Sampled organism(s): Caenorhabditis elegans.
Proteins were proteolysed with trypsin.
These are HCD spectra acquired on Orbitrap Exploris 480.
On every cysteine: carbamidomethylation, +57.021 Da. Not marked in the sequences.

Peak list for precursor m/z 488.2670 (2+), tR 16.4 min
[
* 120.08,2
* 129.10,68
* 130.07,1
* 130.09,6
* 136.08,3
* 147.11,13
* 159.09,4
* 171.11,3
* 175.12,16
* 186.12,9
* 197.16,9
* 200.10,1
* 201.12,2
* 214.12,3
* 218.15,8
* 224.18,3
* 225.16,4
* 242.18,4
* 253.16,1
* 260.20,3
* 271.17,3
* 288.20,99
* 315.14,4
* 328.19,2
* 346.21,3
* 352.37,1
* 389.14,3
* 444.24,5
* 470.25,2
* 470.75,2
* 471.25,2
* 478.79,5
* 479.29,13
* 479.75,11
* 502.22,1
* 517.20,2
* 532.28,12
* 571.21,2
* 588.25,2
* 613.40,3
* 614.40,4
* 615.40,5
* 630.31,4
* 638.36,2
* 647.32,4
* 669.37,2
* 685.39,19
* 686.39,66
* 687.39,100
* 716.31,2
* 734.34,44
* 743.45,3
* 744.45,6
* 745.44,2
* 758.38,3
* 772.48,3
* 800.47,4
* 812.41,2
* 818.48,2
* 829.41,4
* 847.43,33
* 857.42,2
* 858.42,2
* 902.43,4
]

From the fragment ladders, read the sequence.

The precursor m/z of 488.2670 at charge 2+ translates to a neutral mass of 974.519 Da.

y ladder (C-terminus first), start = water + proton (19.018):
y1 147.11: +128.09 = K
y2 218.15: +71.04 = A
y3 346.21: +128.06 = Q
y4 532.28: +186.07 = W
y6 734.34: +202.06 = a gap consistent with A + M, or D + S
y7 847.43: +113.09 = L/I
The last y ion falls 128.10 short of MH+, which corresponds to K

b series | from N-terminus | start H+ (1.007):
b2 242.18: +241.17 = a gap consistent with K + L/I
b4 444.24: +202.06 = a gap consistent with A + M, or D + S
b5 630.31: +186.07 = W
b6 758.38: +128.07 = Q
b7 829.41: +71.03 = A
The whole peptide (MH+ - H2O) lies 128.11 above the last b ion, matching K

From these steps alone: KL{202.06}WQAK. Each L may be isoleucine.

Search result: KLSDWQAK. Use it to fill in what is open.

SD accounts for the 202.06 gap (calc. 202.059).
The peptide's calculated mass is 974.519 Da.

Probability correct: 0.99
Annotation: 129.10 is y1-H2O, 130.09 is y1-NH3, 147.11 is y1, 159.09 is Imm-W, 201.12 is y2-NH3, 218.15 is y2, 224.18 is b2-H2O, 225.16 is b2-NH3, 242.18 is b2, 328.19 is y3-H2O, 346.21 is y3, 389.14 is int SDW, 444.24 is b4, 479.75 is prec-NH3(2+), 502.22 is int LSDW, 517.20 is int SDWQ, 532.28 is y4, 630.31 is b5, 734.34 is y6, 758.38 is b6, 829.41 is b7, 847.43 is y7